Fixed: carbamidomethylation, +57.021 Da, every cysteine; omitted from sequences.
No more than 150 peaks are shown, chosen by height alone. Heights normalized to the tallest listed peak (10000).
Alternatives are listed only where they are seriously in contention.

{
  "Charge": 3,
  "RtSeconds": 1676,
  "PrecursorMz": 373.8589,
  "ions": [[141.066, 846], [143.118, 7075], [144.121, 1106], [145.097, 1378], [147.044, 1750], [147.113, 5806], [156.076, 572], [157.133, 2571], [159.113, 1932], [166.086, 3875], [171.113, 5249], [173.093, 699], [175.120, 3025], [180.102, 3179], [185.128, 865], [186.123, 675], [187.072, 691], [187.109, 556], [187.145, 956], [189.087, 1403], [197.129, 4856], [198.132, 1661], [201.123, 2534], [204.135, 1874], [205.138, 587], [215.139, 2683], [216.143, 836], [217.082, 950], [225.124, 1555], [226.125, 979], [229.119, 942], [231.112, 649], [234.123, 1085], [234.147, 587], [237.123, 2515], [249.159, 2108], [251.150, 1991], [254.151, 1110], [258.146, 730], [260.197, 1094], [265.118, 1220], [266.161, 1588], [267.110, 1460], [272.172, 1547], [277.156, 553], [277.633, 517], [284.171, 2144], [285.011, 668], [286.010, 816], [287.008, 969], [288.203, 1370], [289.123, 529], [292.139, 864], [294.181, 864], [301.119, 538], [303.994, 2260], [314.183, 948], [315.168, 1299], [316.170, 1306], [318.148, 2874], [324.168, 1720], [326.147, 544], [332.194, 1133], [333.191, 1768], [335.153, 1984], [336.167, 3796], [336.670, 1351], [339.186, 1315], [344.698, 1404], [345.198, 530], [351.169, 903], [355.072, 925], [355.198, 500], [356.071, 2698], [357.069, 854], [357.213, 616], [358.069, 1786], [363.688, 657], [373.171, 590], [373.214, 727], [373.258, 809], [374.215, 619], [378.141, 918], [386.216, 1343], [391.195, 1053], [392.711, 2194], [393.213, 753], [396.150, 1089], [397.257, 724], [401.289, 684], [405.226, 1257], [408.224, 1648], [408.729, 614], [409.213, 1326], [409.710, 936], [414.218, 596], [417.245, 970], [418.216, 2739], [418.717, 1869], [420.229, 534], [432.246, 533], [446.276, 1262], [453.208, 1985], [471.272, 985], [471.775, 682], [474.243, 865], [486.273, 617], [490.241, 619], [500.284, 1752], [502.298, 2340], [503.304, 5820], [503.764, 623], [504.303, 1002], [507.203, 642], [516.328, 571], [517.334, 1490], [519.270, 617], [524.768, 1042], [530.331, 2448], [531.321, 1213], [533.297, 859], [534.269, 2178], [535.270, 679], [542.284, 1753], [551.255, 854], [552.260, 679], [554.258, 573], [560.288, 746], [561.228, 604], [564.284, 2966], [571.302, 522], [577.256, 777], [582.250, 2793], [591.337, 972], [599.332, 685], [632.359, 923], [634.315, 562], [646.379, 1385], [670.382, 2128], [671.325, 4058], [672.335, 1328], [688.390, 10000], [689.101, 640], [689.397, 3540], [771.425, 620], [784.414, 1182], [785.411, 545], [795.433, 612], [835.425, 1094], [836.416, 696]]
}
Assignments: a2+ = 145.10 | y1+ = 147.11 | b2+ = 173.09 | y2+ = 260.20 | b3-H2O+ = 318.15 | y5++ = 336.17 | y5++ iso1 = 336.67 | y6++ = 392.71 | y6++ iso1 = 393.21 | y3+ = 420.23 | y7++ = 474.24 | y8++ = 524.77 | y4+ = 534.27 | y4+ iso1 = 535.27 | precursor++ = 560.29 | y5+ = 671.33 | y6+ = 784.41 | y6+ iso1 = 785.41
Rank 1: ATYIHNCLK
Estimated probability: 90%
Also possible: -
Modifications: only the fixed ones | Error: +0.5 ppm | Explained intensity: 14% | Bonds covered: 8 of 8 | Organism: Bos taurus | Residues the ladder does not order: none
Looks chimeric with: IGIM[Oxidation]PGHIHK, 3+, precursor 373.54. Ions: b2+ = 171.11 | y2+ = 284.17 | y3+ = 397.26 | y5+ = 591.34 | y6+ = 688.39 | y7+ = 835.43

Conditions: The specimen is from Bos taurus. The study asks how a high versus moderate plane of nutrition from 2 to 12 weeks of age affects the proteome of the hypothalamic arcuate nucleus in dairy bull calves, in the context of earlier reproductive development. Arcuate nucleus tissue was collected at 12 weeks of age from calves in both diet groups and analysed by label-free proteomics, alongside miRNA and mRNA sequencing. Digestion protease: trypsin. Instrument: Q Exactive HF; fragmentation: HCD.